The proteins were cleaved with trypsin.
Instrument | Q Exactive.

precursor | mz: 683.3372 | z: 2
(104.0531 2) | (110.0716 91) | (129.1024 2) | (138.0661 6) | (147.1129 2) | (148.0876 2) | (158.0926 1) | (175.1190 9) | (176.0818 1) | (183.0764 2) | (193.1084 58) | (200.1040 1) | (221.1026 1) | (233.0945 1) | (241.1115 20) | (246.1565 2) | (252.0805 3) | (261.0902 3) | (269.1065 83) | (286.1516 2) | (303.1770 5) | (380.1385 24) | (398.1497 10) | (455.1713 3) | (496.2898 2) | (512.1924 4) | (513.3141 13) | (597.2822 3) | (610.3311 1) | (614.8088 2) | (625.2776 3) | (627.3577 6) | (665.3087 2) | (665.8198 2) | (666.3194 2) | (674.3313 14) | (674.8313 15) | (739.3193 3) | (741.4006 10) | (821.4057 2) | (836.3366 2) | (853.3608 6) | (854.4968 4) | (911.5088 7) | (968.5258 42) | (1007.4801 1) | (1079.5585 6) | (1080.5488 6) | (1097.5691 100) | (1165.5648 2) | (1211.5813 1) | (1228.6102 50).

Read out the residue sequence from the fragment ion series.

The neutral mass of the precursor (m/z 683.3372, 2+) is 1364.660 Da.

For the y series, read from the C-terminus and start from water plus a proton (19.018):
y1 175.1190: +156.1012 = R
y2 246.1565: +71.0375 = A
y3 303.1770: +57.0205 = G
y5 513.3141: +210.1371 = a gap that fits L/I + P (order open)
y6 627.3577: +114.0436 = N
y7 741.4006: +114.0429 = N
y9 911.5088: +170.1082 = a gap that fits A + V, or G + L/I (order open)
y10 968.5258: +57.0170 = G
y11 1097.5691: +129.0433 = E
y12 1228.6102: +131.0411 = M
Going from the last y ion to the whole peptide (MH+): 137.06 = H

Series: b; read from: N-terminus; start: a proton (1.007):
b2 269.1065: +268.0992 = a gap that fits H + M (order open)
b3 398.1497: +129.0432 = E
b4 455.1713: +57.0216 = G
b5 512.1924: +57.0211 = G
b6 625.2776: +113.0852 = L/I
b7 739.3193: +114.0417 = N
b8 853.3608: +114.0415 = N

That gives HMEGGLNN<gap 210.1371>GAR; these steps do not settle the rest. Any L could be I.

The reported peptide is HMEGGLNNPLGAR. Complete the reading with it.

The gap of 210.1371 is PL, calculated 210.137.
Calculated mass 1364.662 Da; observed 1364.660 Da.

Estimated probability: 0.99
Matched peaks: 1097.5691 is y11 | 110.0716 is Imm-H | 269.1065 is b2 | 1228.6102 is y12 | 968.5258 is y10 | 380.1385 is b3-H2O | 241.1115 is a2 | 674.8313 is parent-NH3²⁺ | 674.3313 is parent-H2O²⁺ | 513.3141 is y5 | 741.4006 is y7 | 398.1497 is b3 | 175.1190 is y1 | 911.5088 is y9 | 627.3577 is y6 | 853.3608 is b8 | 1079.5585 is y11-H2O | 1080.5488 is y11-NH3 | 303.1770 is y3 | 512.1924 is b5 | 739.3193 is b7 | 597.2822 is a6 | 625.2776 is b6 | 261.0902 is internal-ME | 455.1713 is b4 | 614.8088 is y12²⁺ | 496.2898 is y5-NH3 | 286.1516 is y3-NH3 | 246.1565 is y2 | 104.0531 is Imm-M | 836.3366 is b8-NH3 | 158.0926 is y1-NH3 | 610.3311 is y6-NH3 | 233.0945 is internal-ME-CO | 1211.5813 is y12-NH3